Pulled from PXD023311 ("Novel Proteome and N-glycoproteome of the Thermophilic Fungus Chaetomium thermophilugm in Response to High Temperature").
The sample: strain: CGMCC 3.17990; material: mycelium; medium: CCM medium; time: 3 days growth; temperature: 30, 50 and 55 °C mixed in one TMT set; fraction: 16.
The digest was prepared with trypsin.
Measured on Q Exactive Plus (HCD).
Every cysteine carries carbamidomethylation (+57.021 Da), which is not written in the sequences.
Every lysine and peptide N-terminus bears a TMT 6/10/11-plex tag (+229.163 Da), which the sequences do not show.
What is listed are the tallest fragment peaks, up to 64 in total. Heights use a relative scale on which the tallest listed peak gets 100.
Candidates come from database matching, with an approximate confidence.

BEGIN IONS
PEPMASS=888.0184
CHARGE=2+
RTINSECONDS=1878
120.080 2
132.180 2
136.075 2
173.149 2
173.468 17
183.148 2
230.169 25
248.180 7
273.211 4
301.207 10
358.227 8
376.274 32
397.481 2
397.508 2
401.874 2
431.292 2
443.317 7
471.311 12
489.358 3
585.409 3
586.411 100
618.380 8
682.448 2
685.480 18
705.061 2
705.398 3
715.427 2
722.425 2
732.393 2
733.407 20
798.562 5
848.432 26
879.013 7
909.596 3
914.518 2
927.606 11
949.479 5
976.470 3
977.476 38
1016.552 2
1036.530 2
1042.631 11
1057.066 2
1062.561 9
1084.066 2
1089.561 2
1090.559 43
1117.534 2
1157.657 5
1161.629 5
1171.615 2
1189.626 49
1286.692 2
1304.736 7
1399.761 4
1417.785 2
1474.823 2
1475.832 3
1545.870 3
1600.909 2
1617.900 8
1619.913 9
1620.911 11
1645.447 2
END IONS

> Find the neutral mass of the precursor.
1774.022 Da, which is the difference m/z − 1.00728 multiplied by 2.

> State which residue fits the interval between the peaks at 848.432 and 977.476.
The distance between the peaks is 129.044, which fits the residue mass of glutamate (E), 129.043.

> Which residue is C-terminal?
Lysine [K].

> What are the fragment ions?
{"120.080": "imm F", "230.169": "whole tag", "273.211": "a1", "301.207": "b1", "358.227": "b2", "376.274": "y1", "443.317": "a3", "471.311": "b3", "489.358": "y2", "586.411": "y3", "618.380": "b4", "685.480": "y4", "733.407": "b5", "798.562": "y5", "848.432": "b6", "879.013": "parent-H2O++", "909.596": "y6-H2O", "927.606": "y6", "949.479": "a7", "977.476": "b7", "1042.631": "y7", "1062.561": "a8", "1090.559": "b8", "1157.657": "y8", "1161.629": "a9", "1171.615": "b9-H2O", "1189.626": "b9", "1304.736": "y9", "1399.761": "b11", "1474.823": "y11", "1475.832": "y11 13C"}

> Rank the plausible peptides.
{"AGLFDDEIVPIK": "almost certain"}

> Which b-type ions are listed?
b1, b2, b3, b4, b5, b6, b7, b8, b9 and b11.

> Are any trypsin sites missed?
None present.

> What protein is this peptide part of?
3-ketoacyl-CoA thiolase-like protein (CTHT_0064710, G0SG18, Chaetomium thermophilum), residues 208 to 219.